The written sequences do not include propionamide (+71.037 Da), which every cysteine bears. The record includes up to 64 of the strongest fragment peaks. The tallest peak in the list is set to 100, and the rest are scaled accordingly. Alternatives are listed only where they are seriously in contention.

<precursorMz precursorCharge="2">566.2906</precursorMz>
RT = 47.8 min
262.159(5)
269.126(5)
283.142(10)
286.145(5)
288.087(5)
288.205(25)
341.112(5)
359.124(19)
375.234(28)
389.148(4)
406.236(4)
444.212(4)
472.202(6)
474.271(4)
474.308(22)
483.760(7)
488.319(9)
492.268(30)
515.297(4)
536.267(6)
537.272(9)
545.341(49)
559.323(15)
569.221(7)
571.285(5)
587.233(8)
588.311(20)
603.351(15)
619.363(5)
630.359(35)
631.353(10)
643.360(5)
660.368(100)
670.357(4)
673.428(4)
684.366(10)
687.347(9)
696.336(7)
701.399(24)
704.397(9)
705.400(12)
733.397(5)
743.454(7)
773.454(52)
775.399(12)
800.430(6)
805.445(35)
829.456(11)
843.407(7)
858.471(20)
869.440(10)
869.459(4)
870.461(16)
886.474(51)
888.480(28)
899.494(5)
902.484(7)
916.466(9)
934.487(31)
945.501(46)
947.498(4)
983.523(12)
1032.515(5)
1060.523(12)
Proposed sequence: ADGDLDAVLSR (confidence 0.99)
Precursor mass error: +8.7 ppm; Specificity: one end was not made by the enzyme
Ion assignments: 375.234 = y(3), 474.308 = y(4), 545.341 = y(5), 660.368 = y(6), 773.454 = y(7), 888.480 = y(8), 945.501 = y(9), 1060.523 = y(10), 359.124 = b(4), 472.202 = b(5), 587.233 = b(6), 870.461 = y(8)-H2O, 341.112 = b(4)-H2O, 569.221 = b(6)-H2O, 444.212 = a(5)

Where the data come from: In terms of species, the sample is from Homo sapiens. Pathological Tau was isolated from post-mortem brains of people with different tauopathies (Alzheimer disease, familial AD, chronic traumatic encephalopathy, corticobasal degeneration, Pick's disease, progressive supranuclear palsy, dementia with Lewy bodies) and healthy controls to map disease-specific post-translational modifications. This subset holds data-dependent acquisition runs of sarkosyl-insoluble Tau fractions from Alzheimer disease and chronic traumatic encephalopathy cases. Digested with trypsin. Acquisition was done on timsTOF Pro.